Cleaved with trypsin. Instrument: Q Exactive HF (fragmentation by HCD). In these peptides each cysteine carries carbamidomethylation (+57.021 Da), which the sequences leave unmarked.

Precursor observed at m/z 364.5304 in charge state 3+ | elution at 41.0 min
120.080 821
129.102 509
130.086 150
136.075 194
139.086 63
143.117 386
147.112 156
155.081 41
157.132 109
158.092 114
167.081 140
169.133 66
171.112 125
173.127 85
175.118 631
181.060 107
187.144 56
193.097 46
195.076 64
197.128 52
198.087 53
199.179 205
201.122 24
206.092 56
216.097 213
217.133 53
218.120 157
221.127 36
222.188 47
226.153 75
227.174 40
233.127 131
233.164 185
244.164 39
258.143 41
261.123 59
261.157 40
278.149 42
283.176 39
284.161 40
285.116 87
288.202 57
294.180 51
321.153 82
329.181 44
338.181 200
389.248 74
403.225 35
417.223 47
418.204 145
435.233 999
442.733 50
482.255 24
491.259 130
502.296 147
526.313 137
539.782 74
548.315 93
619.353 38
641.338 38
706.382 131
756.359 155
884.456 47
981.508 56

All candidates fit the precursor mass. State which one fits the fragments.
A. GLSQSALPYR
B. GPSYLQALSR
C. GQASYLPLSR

Choice A (GLSQSALPYR). b and y ion matches: 9 for A, 2 for B and 1 for C.

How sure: almost certain, 99%
Peak labels: Y immonium 136.08 | a2 143.12 | y1-NH3 158.09 | b2 171.11 | y1 175.12 | y3 2+ 218.12 | b3 258.14 | y2-NH3 321.15 | internal LSQ 329.18 | y2 338.18 | y3-H2O 417.22 | y3-NH3 418.20 | y3 435.23 | y4 548.32 | y5 619.35 | y6 706.38
Apparently also in the isolation window: LLFPPKDDHTLR (4+, m/z 363.70): b2 227.17 | y2 288.20 | y3 389.25 | y6 756.36 | y7 884.46 | y8 981.51